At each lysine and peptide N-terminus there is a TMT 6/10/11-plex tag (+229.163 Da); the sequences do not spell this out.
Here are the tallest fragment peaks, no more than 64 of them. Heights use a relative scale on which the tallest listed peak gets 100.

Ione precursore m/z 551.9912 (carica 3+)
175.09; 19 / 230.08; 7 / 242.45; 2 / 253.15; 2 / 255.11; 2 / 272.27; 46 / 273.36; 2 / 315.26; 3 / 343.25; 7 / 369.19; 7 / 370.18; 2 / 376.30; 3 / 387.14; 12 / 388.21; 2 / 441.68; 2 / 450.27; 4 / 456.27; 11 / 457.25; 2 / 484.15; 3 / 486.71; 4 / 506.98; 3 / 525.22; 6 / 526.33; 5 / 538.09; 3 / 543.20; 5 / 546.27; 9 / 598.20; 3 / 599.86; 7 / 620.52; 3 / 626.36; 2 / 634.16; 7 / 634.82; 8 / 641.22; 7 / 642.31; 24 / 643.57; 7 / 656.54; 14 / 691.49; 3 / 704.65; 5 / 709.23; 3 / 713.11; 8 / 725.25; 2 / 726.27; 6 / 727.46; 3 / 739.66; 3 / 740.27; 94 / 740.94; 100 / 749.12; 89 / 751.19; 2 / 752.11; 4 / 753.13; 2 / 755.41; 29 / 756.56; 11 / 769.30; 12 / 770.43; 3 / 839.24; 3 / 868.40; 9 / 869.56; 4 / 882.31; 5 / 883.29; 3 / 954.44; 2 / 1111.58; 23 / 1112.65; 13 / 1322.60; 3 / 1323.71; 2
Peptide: LLWLIQDRPDR
Probability: 0.99
Modified residues: only the fixed ones
Chemical formula: C73[13C]4H125N20[15N]O19
Theoretical neutral mass: 1652.9565 Da
Matched intensity: 55%
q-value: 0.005
Neutral mass: 1652.952 Da
Residues whose order the peaks leave open: Q6-D7, P9-D10
Peak annotations:
175.09 → y1
272.27 → y4++
315.26 → a1
343.25 → b1
387.14 → y3
388.21 → y3 13C
450.27 → y7++
456.27 → b2
457.25 → b2 13C
525.22 → y4-H2O
543.20 → y4
546.27 → prec-H2O+++
599.86 → y9++
634.82 → b8++
641.22 → y5-NH3
642.31 → b3
656.54 → y10++
740.27 → b10++
755.41 → b4
756.56 → b4 13C
769.30 → y6-NH3
770.43 → y6-NH3 13C
868.40 → b5
869.56 → b5 13C
1111.58 → b7
1112.65 → b7 13C

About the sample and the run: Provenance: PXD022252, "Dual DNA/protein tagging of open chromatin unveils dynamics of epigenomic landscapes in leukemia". Organism(s): Homo sapiens. Conditions of this sample: material: nuclear lysate; extract: streptavidin enrichment of biotin-tagged chromatin proteins. Digestion: trypsin. Instrument: LTQ Orbitrap, CID. Fragment masses are of low resolution, good to about 0.5 m/z.